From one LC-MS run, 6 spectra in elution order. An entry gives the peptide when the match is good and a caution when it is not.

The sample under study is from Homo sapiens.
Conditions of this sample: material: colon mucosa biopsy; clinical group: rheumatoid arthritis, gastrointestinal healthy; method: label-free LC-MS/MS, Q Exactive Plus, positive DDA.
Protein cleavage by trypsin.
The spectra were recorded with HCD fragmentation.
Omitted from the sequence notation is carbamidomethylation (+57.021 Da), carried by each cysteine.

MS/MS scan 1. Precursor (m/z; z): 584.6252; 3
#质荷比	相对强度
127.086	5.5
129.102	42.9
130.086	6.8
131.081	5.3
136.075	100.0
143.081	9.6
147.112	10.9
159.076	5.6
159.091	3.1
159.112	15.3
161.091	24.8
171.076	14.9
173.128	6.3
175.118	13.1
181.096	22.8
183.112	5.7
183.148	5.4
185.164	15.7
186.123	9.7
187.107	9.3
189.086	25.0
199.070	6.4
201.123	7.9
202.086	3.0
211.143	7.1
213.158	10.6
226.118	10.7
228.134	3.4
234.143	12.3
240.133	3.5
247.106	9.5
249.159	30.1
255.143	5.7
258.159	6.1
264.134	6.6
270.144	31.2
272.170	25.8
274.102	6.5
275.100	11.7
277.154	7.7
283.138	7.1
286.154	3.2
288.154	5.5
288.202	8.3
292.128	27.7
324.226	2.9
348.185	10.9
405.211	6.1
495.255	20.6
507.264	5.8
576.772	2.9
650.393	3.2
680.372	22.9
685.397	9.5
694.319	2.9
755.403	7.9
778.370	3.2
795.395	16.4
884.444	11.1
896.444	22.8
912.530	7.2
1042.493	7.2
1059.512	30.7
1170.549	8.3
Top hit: TSVLYQYTDGKFNSK with an M+1 precursor
Estimated confidence: 0.90
Molecular formula: C79H119N19O26
Taxon: Homo sapiens
Peaks accounted for:
y(1)-H2O: 129.102
y(1)-NH3: 130.086
Imm-Y: 136.075
y(1): 147.112
int. SV-CO: 159.112
a(2): 161.091
b(2)-H2O: 171.076
int. VL-CO: 185.164
int. GK: 186.123
int. SV: 187.107
b(2): 189.086
int. VL: 213.158
y(2): 234.143
int. LY-CO: 249.159
int. YQ-CO: 264.134
b(3)-H2O: 270.144
int. TDG: 274.102
int. LY: 277.154
b(3): 288.154
int. YQ: 292.128
y(3): 348.185
int. LYQ: 405.211
y(4): 495.255
y(6): 680.372
y(7)-NH3: 778.370
y(7): 795.395
y(8): 896.444
y(9): 1059.512
y(10)-NH3: 1170.549

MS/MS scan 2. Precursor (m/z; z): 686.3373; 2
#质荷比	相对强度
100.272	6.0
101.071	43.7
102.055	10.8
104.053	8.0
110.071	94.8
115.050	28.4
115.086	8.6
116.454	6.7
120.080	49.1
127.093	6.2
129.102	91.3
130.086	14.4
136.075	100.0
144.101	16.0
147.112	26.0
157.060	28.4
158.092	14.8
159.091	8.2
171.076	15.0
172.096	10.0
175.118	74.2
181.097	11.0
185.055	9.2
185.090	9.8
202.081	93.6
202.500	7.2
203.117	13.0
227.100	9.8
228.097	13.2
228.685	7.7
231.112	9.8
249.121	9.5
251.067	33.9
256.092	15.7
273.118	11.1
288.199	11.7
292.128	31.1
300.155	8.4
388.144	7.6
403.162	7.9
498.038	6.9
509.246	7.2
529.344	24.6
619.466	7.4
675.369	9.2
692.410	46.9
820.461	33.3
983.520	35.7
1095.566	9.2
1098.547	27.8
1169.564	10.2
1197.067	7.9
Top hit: SNADYQYQLLR with an M+1 precursor
Estimated confidence: 0.90
Molecular formula: C60H91N17O20
Taxon: Homo sapiens
Peaks accounted for:
Imm-Q: 101.071
Imm-Y: 136.075
y(1)-NH3: 158.092
y(1): 175.118
b(2)-NH3: 185.055
b(2): 202.081
b(3)-NH3: 256.092
b(3): 273.118
y(2): 288.199
int. YQ: 292.128
b(4): 388.144
y(4): 529.344
y(5)-NH3: 675.369
y(5): 692.410
y(6): 820.461
y(7): 983.520
y(8): 1098.547

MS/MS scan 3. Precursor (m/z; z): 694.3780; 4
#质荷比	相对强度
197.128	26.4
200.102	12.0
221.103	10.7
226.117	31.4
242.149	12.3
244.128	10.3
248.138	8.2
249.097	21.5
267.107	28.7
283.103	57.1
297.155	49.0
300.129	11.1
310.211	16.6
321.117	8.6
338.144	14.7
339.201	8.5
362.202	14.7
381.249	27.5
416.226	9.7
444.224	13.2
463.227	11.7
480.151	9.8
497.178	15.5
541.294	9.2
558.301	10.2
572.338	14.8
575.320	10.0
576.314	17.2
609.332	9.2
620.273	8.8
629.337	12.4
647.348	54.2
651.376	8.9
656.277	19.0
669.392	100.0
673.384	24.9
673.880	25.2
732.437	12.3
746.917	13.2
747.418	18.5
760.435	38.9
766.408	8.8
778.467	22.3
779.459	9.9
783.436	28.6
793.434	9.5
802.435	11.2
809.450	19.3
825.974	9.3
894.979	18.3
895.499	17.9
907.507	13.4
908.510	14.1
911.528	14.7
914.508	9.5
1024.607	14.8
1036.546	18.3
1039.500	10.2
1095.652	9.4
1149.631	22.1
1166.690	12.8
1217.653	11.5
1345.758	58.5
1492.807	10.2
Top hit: EHPVLALPGAPAQFPVLEEHRPLQK with an M+1 precursor
Estimated confidence: 0.55
Could also be: EHPVLALPGAPAQ[Deamidated]FPVLEEHRPLQK 0.35
The extra dalton could be deamidation or an isotope peak.
Taxon: Homo sapiens
Peaks accounted for (top candidate):
int. PGA: 226.117
b(2)-H2O: 249.097
b(2): 267.107
int. PAQ: 297.155
int. PVL: 310.211
int. PLQ: 339.201
int. PVLA: 381.249
int. PAQF: 444.224
b(4): 463.227
b(5)-H2O: 558.301
y(9)++: 575.320
b(5): 576.314
b(6)-H2O: 629.337
b(6): 647.348
y(11)++: 673.384
y(11)++ 13C: 673.880
a(7): 732.437
y(12)++: 746.917
y(12)++ 13C: 747.418
b(7): 760.435
y(6): 778.467
y(13)-NH3++: 802.435
y(15)++: 894.979
y(7): 907.507
y(7) 13C: 908.510
b(9): 914.508
y(8): 1036.546
y(9): 1149.631
y(11): 1345.758
y(12): 1492.807

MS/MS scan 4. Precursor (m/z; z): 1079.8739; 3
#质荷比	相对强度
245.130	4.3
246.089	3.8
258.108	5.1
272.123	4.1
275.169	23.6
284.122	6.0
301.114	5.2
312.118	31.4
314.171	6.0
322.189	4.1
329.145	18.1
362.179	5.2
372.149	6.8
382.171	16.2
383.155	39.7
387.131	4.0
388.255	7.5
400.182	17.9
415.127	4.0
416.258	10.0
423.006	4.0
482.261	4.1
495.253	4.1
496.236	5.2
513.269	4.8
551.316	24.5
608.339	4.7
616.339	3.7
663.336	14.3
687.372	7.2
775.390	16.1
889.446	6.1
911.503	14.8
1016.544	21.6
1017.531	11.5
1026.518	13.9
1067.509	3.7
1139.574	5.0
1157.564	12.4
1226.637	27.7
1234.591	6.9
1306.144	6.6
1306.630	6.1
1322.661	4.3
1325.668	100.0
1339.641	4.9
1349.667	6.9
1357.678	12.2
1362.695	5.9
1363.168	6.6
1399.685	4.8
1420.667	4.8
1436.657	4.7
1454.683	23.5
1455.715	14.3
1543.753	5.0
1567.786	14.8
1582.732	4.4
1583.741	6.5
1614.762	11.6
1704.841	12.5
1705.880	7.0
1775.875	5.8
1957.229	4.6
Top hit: QAEAILSNQEYTLAHLEPPDSLEAAEAGIR with an M+1 precursor
Estimated confidence: 0.75
Could also be: QAEAILSN[Deamidated]QEYTLAHLEPPDSLEAAEAGIR 0.05
The extra dalton could be deamidation or an isotope peak.
Taxon: Homo sapiens
Peaks accounted for (top candidate):
int. QE: 258.108
int. AEA: 272.123
b(3)-NH3: 312.118
int. EAI: 314.171
int. LAH: 322.189
b(3): 329.145
int. NQE: 372.149
b(4)-H2O: 382.171
b(4)-NH3: 383.155
b(4): 400.182
y(4): 416.258
b(5)-H2O: 495.253
b(5)-NH3: 496.236
b(5): 513.269
b(6)-H2O: 608.339
y(6): 616.339
y(13)++: 663.336
y(7): 687.372
y(15)-H2O++: 775.390
y(9)-H2O: 911.503
y(10): 1016.544
b(10)-NH3: 1067.509
y(24)++: 1306.144
y(13): 1325.668
y(25)++: 1362.695
y(15): 1567.786
y(16): 1704.841
y(17): 1775.875

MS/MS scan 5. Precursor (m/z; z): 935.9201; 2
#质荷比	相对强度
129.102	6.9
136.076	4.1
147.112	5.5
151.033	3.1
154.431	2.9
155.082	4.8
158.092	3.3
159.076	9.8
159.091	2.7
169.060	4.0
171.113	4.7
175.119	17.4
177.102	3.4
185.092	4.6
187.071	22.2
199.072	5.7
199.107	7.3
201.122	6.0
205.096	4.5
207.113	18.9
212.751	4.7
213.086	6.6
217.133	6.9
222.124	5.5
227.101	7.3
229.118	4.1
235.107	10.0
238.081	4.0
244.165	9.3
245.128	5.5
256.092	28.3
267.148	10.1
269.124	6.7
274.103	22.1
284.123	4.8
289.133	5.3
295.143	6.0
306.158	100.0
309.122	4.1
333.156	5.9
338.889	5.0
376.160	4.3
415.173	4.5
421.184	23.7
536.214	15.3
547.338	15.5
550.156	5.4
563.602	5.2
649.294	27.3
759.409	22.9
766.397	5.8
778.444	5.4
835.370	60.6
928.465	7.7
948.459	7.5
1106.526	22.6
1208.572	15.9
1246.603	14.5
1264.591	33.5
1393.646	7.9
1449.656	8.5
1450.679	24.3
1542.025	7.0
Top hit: DASFGQ[Deamidated]GTGTIWLDDMR
Estimated confidence: 0.65
Could also be: DASFGQGTGTIWLDDMR with an M+1 precursor 0.30
The extra dalton could be deamidation or an isotope peak.
Taxon: Homo sapiens
Peaks accounted for (top candidate):
y(1)-NH3: 158.092
a(2): 159.076
Imm-W: 159.091
b(2)-H2O: 169.060
y(1): 175.119
int. FG-CO: 177.102
b(2): 187.071
int. LD-CO: 201.122
int. FG: 205.096
int. SF-CO: 207.113
int. LD: 229.118
int. SF: 235.107
b(3)-H2O: 256.092
b(3): 274.103
y(2)-NH3: 289.133
y(2): 306.158
y(3): 421.184
y(4): 536.214
y(5): 649.294
y(6): 835.370
y(7): 948.459
y(9): 1106.526
y(11): 1264.591
y(12): 1393.646

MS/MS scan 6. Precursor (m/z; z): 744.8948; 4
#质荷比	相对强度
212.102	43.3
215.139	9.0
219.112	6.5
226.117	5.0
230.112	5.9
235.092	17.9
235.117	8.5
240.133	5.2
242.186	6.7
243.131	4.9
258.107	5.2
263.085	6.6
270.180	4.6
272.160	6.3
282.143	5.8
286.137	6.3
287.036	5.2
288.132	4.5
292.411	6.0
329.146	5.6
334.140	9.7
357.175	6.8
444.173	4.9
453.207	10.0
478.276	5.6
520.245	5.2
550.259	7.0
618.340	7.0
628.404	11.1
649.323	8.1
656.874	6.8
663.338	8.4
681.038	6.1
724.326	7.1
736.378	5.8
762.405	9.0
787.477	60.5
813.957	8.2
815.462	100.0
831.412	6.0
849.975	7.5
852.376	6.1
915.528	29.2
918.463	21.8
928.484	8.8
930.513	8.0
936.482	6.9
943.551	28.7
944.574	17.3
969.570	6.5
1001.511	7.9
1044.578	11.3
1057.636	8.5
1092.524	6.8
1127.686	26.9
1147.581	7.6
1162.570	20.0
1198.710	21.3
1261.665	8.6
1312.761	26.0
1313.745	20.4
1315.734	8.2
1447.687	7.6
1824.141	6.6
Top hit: VPHSLDLSSPNMANTVNAALKPLETLSR with an M+1 precursor
Estimated confidence: 0.85
Molecular formula: C128H215N37O42S
Taxon: Homo sapiens
Peaks accounted for:
int. HSLD: 453.207
int. PHSLD: 550.259
b(6): 649.323
y(12)++: 656.874
b(7): 762.405
y(15)++: 813.957
y(7): 815.462
b(9)-H2O: 918.463
b(9): 936.482
y(8): 943.551
y(10): 1127.686
b(11): 1147.581
y(11): 1198.710
y(12): 1312.761